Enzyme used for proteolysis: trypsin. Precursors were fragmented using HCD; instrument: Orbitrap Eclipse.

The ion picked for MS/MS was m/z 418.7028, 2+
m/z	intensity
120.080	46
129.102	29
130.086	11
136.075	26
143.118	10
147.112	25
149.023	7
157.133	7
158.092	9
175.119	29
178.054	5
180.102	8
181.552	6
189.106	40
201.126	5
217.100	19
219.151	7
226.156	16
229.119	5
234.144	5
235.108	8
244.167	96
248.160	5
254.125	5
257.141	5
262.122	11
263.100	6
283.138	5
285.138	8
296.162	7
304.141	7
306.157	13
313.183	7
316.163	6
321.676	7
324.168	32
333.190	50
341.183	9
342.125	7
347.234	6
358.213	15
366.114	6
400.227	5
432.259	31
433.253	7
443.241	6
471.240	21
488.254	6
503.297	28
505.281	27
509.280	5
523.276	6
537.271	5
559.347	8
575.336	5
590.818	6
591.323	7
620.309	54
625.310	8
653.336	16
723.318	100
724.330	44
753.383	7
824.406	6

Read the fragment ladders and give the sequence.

The precursor at m/z 418.7028 with charge 2+ has a neutral mass of 835.391 Da.

Starting from water plus a proton (19.018), the y series reads from the C-terminus:
y1 147.112: +128.094 = K
y2 244.167: +97.055 = P
y3 358.213: +114.046 = N
y4 505.281: +147.068 = F
y5 620.309: +115.028 = D
y6 723.318: +103.009 = C
What remains between the final y ion and the whole peptide (MH+)? 113.08 = L/I

The matched peptide is LCDFNPK, calculated mass 835.390 Da. The steps do not tell L from I, so the letters chosen there are not shown by the ladders.

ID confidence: high
Ions assigned:
m/z 120.080: Imm-F
m/z 129.102: y1-18
m/z 130.086: y1-17
m/z 147.112: y1
m/z 189.106: a2
m/z 217.100: b2
m/z 226.156: y2-18
m/z 244.167: y2
m/z 262.122: FN internal
m/z 341.183: y3-17
m/z 358.213: y3
m/z 366.114: CDF internal
m/z 488.254: y4-17
m/z 505.281: y4
m/z 620.309: y5
m/z 723.318: y6